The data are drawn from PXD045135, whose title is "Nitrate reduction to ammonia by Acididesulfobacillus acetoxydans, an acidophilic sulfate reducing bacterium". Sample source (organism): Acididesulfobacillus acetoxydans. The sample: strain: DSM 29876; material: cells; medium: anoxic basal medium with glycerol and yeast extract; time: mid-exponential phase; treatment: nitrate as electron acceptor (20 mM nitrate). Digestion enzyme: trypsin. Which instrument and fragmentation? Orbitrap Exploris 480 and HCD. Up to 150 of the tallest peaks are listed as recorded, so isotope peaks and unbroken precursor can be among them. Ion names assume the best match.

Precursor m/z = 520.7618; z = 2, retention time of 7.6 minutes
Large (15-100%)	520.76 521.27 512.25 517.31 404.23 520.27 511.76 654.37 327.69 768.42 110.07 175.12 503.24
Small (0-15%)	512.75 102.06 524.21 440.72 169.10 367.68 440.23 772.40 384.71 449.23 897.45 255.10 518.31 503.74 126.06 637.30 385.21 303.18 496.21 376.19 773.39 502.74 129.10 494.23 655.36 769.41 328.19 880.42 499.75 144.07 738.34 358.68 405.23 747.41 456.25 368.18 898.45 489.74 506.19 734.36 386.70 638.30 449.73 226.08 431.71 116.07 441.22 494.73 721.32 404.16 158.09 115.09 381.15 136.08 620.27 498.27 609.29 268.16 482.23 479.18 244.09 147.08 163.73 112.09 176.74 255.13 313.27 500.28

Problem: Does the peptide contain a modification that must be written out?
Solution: Yes. To report: acetylation on the N-terminus.

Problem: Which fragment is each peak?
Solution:
| m/z | ion |
|---|---|
| 175.12 | y1 |
| 303.18 | y2 |
| 404.23 | y3 |
| 517.31 | y4 |
| 654.37 | y5 |
| 327.69 | y5++ |
| 768.42 | y6 |
| 384.71 | y6++ |
| 897.45 | y7 |
| 449.23 | y7++ |
| 144.07 | b1 |
| 524.21 | b4 |
| 637.30 | b5 |
| 158.09 | y1-NH3 |
| 500.28 | y4-NH3 |
| 376.19 | y6-NH3++ |
| 880.42 | y7-NH3 |
| 440.23 | y7-H2O++ |
| 440.72 | y7-NH3++ |
| 255.10 | b2-H2O |
| 620.27 | b5-NH3 |
| 721.32 | b6-NH3 |
| 116.07 | a1 |
| 511.76 | prec-H2O++ |
| 512.25 | prec-NH3++ |
| 520.76 | prec++ |
| 102.06 | imm. E |
| 110.07 | imm. H |
| 112.09 | imm. R-NH3 |
| 328.19 | y5++ isotope |
| 405.23 | y3 isotope |
| 512.75 | prec-NH3++ isotope |
| 518.31 | y4 isotope |
| 638.30 | b5 isotope |

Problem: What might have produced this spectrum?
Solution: [Acetyl]-TENHLTQR
Assignment confidence: 0.99

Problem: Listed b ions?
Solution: b1, b4 and b5.

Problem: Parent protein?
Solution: Uncharacterized protein (DEACI_1503, A0A8S0X5E2), residues 2 to 9.

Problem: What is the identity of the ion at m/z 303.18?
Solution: The ion y2 accounts for m/z 303.18: the last 2 residues (QR), charge 1+.

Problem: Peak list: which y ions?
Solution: y1, y2, y3, y4, y5, y6 and y7.